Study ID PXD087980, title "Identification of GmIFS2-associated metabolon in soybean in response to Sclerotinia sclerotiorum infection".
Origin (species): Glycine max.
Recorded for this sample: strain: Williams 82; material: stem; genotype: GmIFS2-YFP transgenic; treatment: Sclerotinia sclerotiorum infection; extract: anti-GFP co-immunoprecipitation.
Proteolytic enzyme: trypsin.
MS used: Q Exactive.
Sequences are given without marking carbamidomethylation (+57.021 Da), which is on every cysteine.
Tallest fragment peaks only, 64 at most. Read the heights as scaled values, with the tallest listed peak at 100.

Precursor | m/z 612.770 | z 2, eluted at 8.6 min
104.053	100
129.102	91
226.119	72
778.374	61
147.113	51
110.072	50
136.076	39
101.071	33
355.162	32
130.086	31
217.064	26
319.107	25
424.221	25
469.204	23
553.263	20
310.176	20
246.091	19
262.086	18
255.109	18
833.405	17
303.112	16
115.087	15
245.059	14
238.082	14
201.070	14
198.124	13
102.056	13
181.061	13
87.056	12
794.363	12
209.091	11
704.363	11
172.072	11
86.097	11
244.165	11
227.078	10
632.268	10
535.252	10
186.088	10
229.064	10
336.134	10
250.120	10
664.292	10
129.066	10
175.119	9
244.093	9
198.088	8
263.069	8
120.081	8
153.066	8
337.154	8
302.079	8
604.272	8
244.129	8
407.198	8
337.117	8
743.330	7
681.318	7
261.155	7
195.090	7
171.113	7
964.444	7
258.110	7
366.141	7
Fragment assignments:
y1 147.113
y2 310.176
y3 424.221
y4 553.263
y5 681.318
y6 778.374
b2 262.086
b3 319.107
y1-H2O 129.102
y1-NH3 130.086
y3-NH3 407.198
y4-H2O 535.252
y5-NH3 664.292
b2-CH4SO 198.088
b2-NH3 245.059
b3-CH4SO 255.109
b3-NH3 302.079
PQE-H2O internal 337.154
PQE internal 355.162
PQEN internal 469.204
PQENY internal 632.268
N immonium 87.056
Q immonium 101.071
E immonium 102.056
M immonium 104.053
Y immonium 136.076
Proposed sequence: M(+15.99)NGQPQENYK, 0.99
PTMs: oxidation on M1 | Molecular formula: C50H77N15O19S | Share of listed intensity explained: 58% | Cleavages seen: 8 of 9 | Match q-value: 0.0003